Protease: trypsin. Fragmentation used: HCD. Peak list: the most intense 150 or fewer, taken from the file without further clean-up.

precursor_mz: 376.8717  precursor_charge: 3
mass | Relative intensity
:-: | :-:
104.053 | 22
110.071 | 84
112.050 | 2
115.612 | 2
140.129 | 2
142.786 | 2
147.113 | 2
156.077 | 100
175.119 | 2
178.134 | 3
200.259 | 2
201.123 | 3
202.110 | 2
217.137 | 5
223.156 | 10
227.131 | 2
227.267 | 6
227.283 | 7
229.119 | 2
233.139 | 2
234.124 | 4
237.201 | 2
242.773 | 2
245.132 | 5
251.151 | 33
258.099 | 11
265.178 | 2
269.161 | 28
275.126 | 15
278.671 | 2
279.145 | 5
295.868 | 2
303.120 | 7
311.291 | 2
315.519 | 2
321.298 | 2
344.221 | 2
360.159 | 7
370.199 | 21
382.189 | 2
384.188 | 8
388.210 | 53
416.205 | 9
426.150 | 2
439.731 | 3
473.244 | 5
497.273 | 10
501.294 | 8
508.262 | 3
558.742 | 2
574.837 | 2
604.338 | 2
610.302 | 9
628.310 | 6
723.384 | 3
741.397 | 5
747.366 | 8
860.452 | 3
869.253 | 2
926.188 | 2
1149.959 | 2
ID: LHHIMLDIH
Chance of being right: 99%
Calculated mass: 1127.5910 Da
Matched intensity: 81%
Cleavages seen: 8 of 8
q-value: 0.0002
Observed mass: 1127.593 Da
Residues the ladder does not order: none
Marked peaks:
- immonium M, 104.053
- immonium H, 110.071
- y1, 156.077
- int(LD-CO), 201.123
- int(IM-CO), 217.137
- a2, 223.156
- int(LD), 229.119
- b2-H2O, 233.139
- int(IM), 245.132
- b2, 251.151
- y2, 269.161
- int(HH), 275.126
- int(MLD), 360.159
- b3-H2O, 370.199
- int(HIM), 382.189
- y3, 384.188
- b3, 388.210
- y7++, 439.731
- int(IMLD), 473.244
- y4, 497.273
- b4, 501.294
- y8++, 508.262
- y5-H2O, 610.302
- y5, 628.310
- y6-H2O, 723.384
- y6, 741.397
- b7, 860.452